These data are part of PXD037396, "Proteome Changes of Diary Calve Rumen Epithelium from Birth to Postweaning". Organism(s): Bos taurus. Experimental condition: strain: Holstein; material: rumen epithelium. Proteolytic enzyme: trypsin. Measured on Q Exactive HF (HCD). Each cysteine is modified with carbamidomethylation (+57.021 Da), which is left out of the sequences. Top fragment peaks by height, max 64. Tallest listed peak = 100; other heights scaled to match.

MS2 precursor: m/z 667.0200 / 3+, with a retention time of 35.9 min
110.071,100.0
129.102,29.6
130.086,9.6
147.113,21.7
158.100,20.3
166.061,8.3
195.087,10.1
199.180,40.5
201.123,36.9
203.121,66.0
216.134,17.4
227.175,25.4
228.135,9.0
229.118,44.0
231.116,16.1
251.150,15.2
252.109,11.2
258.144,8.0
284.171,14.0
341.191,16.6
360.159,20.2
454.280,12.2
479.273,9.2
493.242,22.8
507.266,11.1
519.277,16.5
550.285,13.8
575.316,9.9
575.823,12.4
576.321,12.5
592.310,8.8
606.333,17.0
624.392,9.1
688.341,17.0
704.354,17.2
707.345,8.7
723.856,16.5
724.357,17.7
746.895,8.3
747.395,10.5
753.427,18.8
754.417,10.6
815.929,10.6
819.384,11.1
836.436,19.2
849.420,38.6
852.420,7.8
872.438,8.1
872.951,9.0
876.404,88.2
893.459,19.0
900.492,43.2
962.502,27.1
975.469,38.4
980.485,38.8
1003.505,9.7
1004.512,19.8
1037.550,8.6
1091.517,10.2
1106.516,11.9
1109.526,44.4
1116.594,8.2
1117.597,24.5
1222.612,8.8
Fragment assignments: Imm-H (110.071) | y8 (900.492) | b8 (849.420) | y1-18 (129.102) | b9 (962.502) | y1 (147.113) | y7 (753.427) | b13(2+) 13C (724.357) | b12(2+) (688.341) | b6 (606.333) | y3 (341.191) | y9(2+) (519.277) | b13(2+) (723.856) | y2 (284.171) | b10(2+) (550.285) | y10(2+) 13C (576.321) | y10(2+) (575.823) | y4 (454.280) | b5 (507.266) | y13(2+) 13C (747.395) | y1-17 (130.086) | a5 (479.273) | y9 (1037.550) | y13(2+) (746.895) | y15(2+) (872.438)
Match: AAINHVQDIHFEAVIGHK (prob. 99%)
Chemical formula: C90H139N27O25
Theoretical neutral mass: 1998.0435 Da
Error: -2.7 ppm
Explained intensity: 39%
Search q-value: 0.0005
Organism: Bos taurus
Neutral mass: 1998.038 Da